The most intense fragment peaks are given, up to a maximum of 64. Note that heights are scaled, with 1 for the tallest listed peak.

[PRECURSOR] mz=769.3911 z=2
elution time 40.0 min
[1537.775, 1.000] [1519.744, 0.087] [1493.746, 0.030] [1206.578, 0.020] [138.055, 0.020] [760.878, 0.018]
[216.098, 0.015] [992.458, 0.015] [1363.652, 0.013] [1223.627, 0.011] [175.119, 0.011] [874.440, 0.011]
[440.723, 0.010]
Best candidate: NTVTIESNSGGFRR
ID confidence: highly likely
Mods: none; Elemental formula: C63H104N22O23; Precursor mass error: +2.1 ppm; Matched intensity: 87%; Bond coverage: 3 of 13; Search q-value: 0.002; Source protein: E3 ubiquitin-protein ligase RNF6 (RNF6, Q9Y252); Taxon: Homo sapiens; Order not fixed by the main ion series: N1-T2, V3-E6, S7-R13
Annotation:
- y1, 175.12
- b2, 216.10
- y8++, 440.72
- precursor-NH3++, 760.88
- y9-NH3, 992.46
- y11-NH3, 1206.58
- b13, 1363.65
- precursor, 1537.78

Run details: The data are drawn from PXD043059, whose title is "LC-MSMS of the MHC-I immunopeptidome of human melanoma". Taxon: Homo sapiens. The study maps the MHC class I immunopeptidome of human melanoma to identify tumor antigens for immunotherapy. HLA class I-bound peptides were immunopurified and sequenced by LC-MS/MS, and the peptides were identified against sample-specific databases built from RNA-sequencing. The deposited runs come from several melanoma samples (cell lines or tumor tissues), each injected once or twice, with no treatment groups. Protease digestion: not performed. The experiment used orbitrap as its mass spectrometer.